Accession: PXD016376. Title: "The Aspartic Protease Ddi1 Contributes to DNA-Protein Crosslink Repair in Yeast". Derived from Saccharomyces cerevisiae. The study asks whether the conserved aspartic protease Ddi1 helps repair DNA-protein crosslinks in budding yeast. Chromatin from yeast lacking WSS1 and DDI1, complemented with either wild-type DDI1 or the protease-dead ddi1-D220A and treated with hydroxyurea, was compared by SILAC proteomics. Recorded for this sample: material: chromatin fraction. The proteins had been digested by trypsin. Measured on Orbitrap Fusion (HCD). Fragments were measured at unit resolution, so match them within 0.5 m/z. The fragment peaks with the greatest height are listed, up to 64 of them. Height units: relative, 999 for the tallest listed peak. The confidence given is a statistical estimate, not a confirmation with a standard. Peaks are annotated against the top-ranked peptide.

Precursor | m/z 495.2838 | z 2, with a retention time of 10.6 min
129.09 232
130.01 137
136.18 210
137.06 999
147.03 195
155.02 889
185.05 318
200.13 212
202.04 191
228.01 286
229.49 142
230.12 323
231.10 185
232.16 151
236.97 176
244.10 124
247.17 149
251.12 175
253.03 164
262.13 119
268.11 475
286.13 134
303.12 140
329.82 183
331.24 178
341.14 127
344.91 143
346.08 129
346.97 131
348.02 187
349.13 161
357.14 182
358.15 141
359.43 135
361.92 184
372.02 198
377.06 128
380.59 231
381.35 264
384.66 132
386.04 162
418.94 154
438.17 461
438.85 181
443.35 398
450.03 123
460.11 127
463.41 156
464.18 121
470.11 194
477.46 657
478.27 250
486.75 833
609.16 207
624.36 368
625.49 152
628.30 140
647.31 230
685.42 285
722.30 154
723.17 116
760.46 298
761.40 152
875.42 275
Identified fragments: 137.06 y1-H2O | 155.02 y1 | 268.11 y2 | 438.17 y7 2+ | 624.36 y5 | 230.12 b2 | 760.46 y6 | 875.42 y7 | 381.35 y3 | 609.16 b5 | 202.04 a2 | 348.02 b3-H2O | 251.12 y2-NH3 | 722.30 b6 | 761.40 y6 isotope | 625.49 y5 isotope
Possible identities:
* NDK(+8.01)NELLK(+8.01) (confidence 0.99)